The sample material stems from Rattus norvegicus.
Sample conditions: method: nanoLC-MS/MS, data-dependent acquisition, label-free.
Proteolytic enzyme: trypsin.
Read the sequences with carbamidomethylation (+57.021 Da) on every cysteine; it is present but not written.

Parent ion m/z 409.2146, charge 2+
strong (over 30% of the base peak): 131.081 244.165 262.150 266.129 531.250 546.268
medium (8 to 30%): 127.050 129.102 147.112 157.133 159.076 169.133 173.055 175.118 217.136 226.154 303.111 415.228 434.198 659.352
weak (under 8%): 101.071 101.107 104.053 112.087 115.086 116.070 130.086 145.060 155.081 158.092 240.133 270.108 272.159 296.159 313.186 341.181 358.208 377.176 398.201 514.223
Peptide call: SAIMGNPK (confident)
Mods: none; Elemental formula: C34H60N10O11S; Calculated mass: 816.4164 Da; Explained intensity: 49%; Cleavages seen: 6 of 7; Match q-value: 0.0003; Termini: one end was not made by the enzyme
Ion assignments: y1 (147.112), y2 (244.165), y3 (358.208), y4 (415.228), y5 (546.268), y6 (659.352), b2 (159.076), b3 (272.159), y1-H2O (129.102), y1-NH3 (130.086), y2-H2O (226.154), y3-NH3 (341.181), y4-NH3 (398.201), a2 (131.081), internal MGN (303.111), imm(K) (101.107), imm(M) (104.053)